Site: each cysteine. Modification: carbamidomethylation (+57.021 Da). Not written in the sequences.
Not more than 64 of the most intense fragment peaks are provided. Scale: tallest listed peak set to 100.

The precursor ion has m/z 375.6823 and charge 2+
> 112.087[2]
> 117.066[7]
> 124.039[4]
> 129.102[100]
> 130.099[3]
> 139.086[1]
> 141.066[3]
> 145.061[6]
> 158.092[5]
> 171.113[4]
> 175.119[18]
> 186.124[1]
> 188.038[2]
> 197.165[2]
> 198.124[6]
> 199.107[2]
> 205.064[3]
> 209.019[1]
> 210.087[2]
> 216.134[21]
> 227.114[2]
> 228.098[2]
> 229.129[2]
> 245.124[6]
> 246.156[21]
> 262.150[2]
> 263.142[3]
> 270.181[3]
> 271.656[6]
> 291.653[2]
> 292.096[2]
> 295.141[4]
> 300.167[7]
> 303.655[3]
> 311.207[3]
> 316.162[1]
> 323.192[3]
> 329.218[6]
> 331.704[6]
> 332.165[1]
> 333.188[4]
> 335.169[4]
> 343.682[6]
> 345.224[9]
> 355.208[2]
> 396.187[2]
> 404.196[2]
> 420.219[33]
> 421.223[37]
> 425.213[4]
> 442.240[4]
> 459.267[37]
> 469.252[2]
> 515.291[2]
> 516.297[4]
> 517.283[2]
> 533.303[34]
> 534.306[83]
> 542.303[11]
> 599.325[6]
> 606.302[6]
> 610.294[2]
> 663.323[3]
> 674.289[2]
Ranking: {"SGM[Oxidation]NVAR": 0.99}
Molecular formula: C28H51N11O11S; Theoretical neutral mass: 749.3490 Da; Precursor error: +1.4 ppm; Matched intensity: 29%; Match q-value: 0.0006; From protein: Pyruvate kinase PKM (PKM, P14618); Location: 67-73; Order not fixed by the main ion series: none
Assignments: 112.09 [imm R-17], 117.07 [a2], 145.06 [b2], 158.09 [y1-17], 175.12 [y1], 228.10 [b3-64], 229.13 [y2-17], 246.16 [y2], 271.66 [y5-64^2], 292.10 [b3], 295.14 [y5-17^2], 300.17 [y6-64^2], 303.66 [y5^2], 332.17 [y6^2], 343.68 [parent-64^2], 345.22 [y3], 442.24 [y4-17], 459.27 [y4], 542.30 [y5-64], 599.33 [y6-64], 606.30 [y5], 663.32 [y6]

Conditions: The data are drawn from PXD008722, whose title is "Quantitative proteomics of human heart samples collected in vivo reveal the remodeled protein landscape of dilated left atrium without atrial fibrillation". Source organism: Homo sapiens. Recorded for this sample: material: right atrium biopsy; clinical group: mitral valve regurgitation; fraction: 1. Protein digestion was performed with trypsin. MS/MS on Q Exactive, fragmentation by HCD.